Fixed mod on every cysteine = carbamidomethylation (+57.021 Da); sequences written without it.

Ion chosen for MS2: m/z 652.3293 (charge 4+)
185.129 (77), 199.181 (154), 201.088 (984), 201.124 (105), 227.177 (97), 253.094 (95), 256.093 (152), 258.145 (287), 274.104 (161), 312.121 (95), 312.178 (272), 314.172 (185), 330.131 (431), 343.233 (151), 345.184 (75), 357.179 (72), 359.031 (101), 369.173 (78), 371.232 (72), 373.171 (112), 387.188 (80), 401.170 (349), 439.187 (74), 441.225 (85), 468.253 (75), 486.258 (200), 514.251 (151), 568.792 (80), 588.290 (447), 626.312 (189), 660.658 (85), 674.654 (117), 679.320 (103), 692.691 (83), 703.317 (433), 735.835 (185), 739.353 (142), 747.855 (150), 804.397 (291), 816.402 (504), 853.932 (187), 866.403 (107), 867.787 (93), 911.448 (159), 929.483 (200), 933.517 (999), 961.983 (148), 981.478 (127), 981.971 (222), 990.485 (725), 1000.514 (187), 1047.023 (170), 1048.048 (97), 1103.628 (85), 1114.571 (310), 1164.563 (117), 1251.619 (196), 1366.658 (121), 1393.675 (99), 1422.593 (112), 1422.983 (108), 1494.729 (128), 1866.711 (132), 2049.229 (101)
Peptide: AEEAIIGTDVLQDHNAILDFEHR (99%)
Calculated monoisotopic mass: 2605.2772 Da; Mass error: +4.2 ppm; Matched intensity: 71%; Bond coverage: 20 of 22; Termini: one end was not made by the enzyme; Residues the ladder does not order: A1-E2, H22-R23
Marked peaks:
185.129 77 int(AI)
199.181 154 int(II-CO)
201.088 984 b2
201.124 105 n/a
227.177 97 int(II)
253.094 95 int(DH)
256.093 152 int(GTD-H2O)
258.145 287 n/a
274.104 161 int(GTD)
312.121 95 b3-H2O
312.178 272 y2
314.172 185 int(EAI)
330.131 431 b3
343.233 151 n/a
345.184 75 n/a
357.179 72 int(LQD)
359.031 101 n/a
369.173 78 n/a
371.232 72 n/a
373.171 112 a4
387.188 80 int(IGTD)
401.170 349 b4
439.187 74 n/a
441.225 85 y3
468.253 75 n/a
486.258 200 a5
514.251 151 b5
568.792 80 n/a
588.290 447 y4
626.312 189 y10^2
660.658 85 y17^3
674.654 117 n/a
679.320 103 n/a
692.691 83 n/a
703.317 433 y5
735.835 185 n/a
739.353 142 y12-NH3^2
747.855 150 y12^2
804.397 291 y13^2
816.402 504 y6
853.932 187 y14^2
866.403 107 n/a
867.787 93 n/a
911.448 159 y15^2
929.483 200 y7
933.517 999 n/a
961.983 148 y16^2
981.478 127 b10-H2O
981.971 222 y17-NH3^2
990.485 725 y17^2
1000.514 187 y8
1047.023 170 y18^2
1048.048 97 n/a
1103.628 85 n/a
1114.571 310 y9
1164.563 117 n/a
1251.619 196 y10
1366.658 121 y11
1393.675 99 n/a
1422.593 112 n/a
1422.983 108 n/a
1494.729 128 y12
1866.711 132 n/a
2049.229 101 n/a

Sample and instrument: Sample details: organism: Schmidingerella; strain: SPMC 176; material: shells; medium: artificial seawater with f/2 medium, fed Heterocapsa triquetra and Isochrysis galbana; extract: proteinase K then trypsin digest. Proteolytic enzyme: trypsin. Spectra were recorded on Q Exactive using HCD fragmentation.